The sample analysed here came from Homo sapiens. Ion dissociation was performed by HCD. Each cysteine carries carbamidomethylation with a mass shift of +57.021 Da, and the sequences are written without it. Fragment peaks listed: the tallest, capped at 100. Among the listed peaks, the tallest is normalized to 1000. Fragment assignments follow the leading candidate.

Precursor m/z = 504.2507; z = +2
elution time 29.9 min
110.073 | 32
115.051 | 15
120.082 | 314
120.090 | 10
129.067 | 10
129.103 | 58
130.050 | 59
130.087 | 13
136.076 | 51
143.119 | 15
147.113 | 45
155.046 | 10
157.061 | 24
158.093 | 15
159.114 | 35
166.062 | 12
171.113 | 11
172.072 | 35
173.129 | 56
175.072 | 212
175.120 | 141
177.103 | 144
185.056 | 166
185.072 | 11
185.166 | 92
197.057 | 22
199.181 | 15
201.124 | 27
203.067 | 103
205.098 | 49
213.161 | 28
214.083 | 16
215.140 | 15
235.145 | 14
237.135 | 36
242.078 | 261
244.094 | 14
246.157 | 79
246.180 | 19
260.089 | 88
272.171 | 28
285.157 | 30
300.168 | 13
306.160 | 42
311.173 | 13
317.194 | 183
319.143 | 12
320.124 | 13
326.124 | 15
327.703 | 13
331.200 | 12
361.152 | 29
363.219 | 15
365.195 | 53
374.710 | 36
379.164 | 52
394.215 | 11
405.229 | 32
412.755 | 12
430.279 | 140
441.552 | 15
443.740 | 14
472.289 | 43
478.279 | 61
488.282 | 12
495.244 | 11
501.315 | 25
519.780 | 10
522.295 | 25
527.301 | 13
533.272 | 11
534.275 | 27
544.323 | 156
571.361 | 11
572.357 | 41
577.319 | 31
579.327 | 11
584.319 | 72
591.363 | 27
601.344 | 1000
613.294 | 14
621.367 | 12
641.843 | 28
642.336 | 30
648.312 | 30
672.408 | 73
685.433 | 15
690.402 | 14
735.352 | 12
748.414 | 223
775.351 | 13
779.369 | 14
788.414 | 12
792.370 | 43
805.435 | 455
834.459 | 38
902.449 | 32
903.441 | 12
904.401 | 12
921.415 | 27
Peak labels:
120.08: F immonium
158.09: y1-NH3
172.07: internal GN
175.07: a2
175.12: y1
177.10: internal GF-CO
185.06: b2-H2O
203.07: b2
205.10: internal GF
242.08: b3-H2O
246.16: y2
260.09: b3
285.16: internal GNL
300.17: y3-NH3
317.19: y3
319.14: internal FGN
374.71: y7^2+
430.28: y4
495.24: prec-H2O^2+
527.30: y5-NH3
544.32: y5
584.32: y6-NH3
601.34: y6
748.41: y7
788.41: y8-NH3
805.44: y8
Call: DSGFGNLAAR - very strong
Modifications: none
Molecular formula: C42H66N14O15
Calculated mass: 1006.4832 Da
Precursor error: +3.6 ppm
Protein: Dehydrogenase/reductase SDR family member 9 (DHRS9, Q9BPW9)
Taxon: Homo sapiens
Precursor neutral mass: 1006.487 Da
Order not shown by the fragments: D1-S2